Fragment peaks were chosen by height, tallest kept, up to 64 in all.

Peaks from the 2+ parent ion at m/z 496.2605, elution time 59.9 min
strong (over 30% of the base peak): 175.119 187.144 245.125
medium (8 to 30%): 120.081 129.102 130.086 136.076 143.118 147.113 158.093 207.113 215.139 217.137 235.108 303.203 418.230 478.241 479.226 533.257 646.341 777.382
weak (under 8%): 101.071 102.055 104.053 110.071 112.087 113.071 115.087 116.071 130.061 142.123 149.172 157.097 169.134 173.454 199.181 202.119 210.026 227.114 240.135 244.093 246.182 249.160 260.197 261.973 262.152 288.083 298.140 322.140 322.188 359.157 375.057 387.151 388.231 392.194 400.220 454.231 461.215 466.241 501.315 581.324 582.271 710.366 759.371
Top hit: TIMIDN[Deamidated]GVK
Assignment confidence: 0.99
Not ruled out: nothing close
Chemical formula: C42H74N10O15S
Theoretical neutral mass: 990.5056 Da
Error: +0.9 ppm
Share of listed intensity explained: 42%
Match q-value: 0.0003
From protein: Met-10+ like-protein (HMPREF0397_0168, D5RAD3)
Location: 178-186
Taxon: Fusobacterium nucleatum
Order not shown by the fragments: T1-I2
Peaks accounted for: 104.053 -> immonium M; 129.102 -> y1-H2O; 130.086 -> y1-NH3; 147.113 -> y1; 187.144 -> a2; 215.139 -> b2; 246.182 -> y2; 288.083 -> int DN[Deamidated]G; 303.203 -> y3; 387.151 -> int DN[Deamidated]GV; 400.220 -> y4-H2O; 418.230 -> y4; 533.257 -> y5; 646.341 -> y6; 759.371 -> y7-H2O; 777.382 -> y7

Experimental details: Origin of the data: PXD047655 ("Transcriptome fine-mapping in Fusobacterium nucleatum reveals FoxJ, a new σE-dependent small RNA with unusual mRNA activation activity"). The material is from Fusobacterium nucleatum subsp. nucleatum ATCC 23726. Sample details: strain: ATCC 23726; material: cells; genome: NZ_CP028109.1. Digestion of the proteins employed trypsin. Peptides were fragmented with HCD and the spectra were recorded on Orbitrap Fusion.